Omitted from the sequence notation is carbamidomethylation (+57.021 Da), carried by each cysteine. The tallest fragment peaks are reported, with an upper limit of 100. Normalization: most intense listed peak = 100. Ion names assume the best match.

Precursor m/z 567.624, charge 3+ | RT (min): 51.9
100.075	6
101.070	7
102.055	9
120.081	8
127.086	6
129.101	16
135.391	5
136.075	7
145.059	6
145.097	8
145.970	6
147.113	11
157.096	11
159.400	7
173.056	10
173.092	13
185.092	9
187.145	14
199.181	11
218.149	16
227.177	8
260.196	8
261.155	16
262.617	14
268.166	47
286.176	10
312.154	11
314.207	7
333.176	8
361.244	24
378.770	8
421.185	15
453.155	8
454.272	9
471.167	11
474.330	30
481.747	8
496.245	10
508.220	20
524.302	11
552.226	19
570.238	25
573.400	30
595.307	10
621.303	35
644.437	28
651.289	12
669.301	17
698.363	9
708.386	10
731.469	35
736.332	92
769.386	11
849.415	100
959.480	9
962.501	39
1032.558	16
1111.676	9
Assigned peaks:
- 102.055: a1
- 129.101: y1-H2O
- 147.113: y1
- 260.196: y2
- 314.207: y6-NH3++
- 361.244: y3
- 421.185: b8++
- 453.155: b4-H2O
- 471.167: b4
- 474.330: y4
- 552.226: b5-H2O
- 570.238: b5
- 573.400: y5
- 644.437: y6
- 651.289: b6-H2O
- 669.301: b6
- 731.469: y7
- 1032.558: y10
What it could be: {"EGHM[+15.9949]VVGDESAVITLK": "confident, 99%"}
Modifications: oxidation on M4
Molecular formula: C72H121N19O26S
Theoretical neutral mass: 1699.8451 Da
Bond coverage: 11 of 15
Source protein: Nuclear factor NF7 (TGME49_248810, S8ES02)
Protein positions: 374-389
Taxon: Toxoplasma gondii
Measured neutral mass: 1699.850 Da
Residues whose order the peaks leave open: E1-M4, G7-D8

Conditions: Derived from Toxoplasma gondii ME49. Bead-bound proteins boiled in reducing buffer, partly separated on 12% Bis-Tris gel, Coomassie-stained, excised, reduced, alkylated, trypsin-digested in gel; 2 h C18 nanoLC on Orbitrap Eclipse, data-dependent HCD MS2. The protease here was trypsin. Acquisition was done on Orbitrap Eclipse.